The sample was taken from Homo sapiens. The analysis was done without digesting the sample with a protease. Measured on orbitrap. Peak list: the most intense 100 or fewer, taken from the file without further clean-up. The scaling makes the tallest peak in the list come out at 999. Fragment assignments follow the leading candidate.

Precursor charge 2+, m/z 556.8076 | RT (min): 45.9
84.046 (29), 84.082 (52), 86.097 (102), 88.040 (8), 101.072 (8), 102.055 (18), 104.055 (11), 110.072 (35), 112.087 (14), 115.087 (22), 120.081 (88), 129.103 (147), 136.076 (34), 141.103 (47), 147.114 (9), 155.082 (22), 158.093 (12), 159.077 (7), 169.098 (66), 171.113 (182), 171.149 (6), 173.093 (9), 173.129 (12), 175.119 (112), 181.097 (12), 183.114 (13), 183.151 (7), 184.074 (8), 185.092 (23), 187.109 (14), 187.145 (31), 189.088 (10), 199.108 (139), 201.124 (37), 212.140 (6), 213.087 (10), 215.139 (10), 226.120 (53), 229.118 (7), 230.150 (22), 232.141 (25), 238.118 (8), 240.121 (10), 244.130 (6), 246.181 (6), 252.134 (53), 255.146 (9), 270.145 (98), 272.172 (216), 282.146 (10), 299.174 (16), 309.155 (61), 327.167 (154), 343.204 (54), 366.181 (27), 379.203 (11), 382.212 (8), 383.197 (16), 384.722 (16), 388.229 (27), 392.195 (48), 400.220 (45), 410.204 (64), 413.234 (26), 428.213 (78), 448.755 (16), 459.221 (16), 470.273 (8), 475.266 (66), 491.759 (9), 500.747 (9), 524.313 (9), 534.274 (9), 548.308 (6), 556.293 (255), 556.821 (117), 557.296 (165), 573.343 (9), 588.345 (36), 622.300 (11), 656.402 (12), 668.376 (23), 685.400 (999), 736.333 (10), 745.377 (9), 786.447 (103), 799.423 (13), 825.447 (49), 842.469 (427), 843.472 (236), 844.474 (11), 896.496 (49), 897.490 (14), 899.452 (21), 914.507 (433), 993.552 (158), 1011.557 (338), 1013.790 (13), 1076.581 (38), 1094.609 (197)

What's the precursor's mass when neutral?
That works out to 1111.601 Da: (m/z − 1.00728) × 2.

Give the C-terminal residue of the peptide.
R = arginine.

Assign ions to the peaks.
86.097 imm. L/I, 112.087 imm. R-NH3, 141.103 internal PA-CO, 158.093 y(1)-NH3, 159.077 internal GT, 169.098 internal PA, 171.113 a(2), 173.129 internal LS-CO, 175.119 y(1), 181.097 b(2)-H2O, 183.114 internal LS-H2O, 199.108 b(2), 201.124 internal LS, 226.120 internal PAG, 232.141 y(2), 244.130 internal SGV, 252.134 b(3)-H2O, 270.145 b(3), 299.174 a(4), 309.155 b(4)-H2O, 327.167 b(4), 343.204 y(7)(2+), 384.722 y(8)-H2O(2+), 388.229 y(4), 400.220 a(5), 410.204 b(5)-H2O, 413.234 y(9)-H2O(2+), 428.213 b(5), 448.755 y(10)-H2O(2+), 475.266 y(5), 588.345 y(6), 668.376 y(7)-NH3, 685.400 y(7), 786.447 y(8), 896.496 y(10)-H2O, 914.507 y(10), 993.552 y(11)-H2O, 1011.557 y(11)

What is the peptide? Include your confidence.
TPAGTPLSGVGR (secure)

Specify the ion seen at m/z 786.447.
At m/z 786.447 the ion is y(8), which denotes the last 8 residues (TPLSGVGR), charge 1+.

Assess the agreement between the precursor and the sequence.
Error in ppm: +1.9 (calculated m/z 556.8066).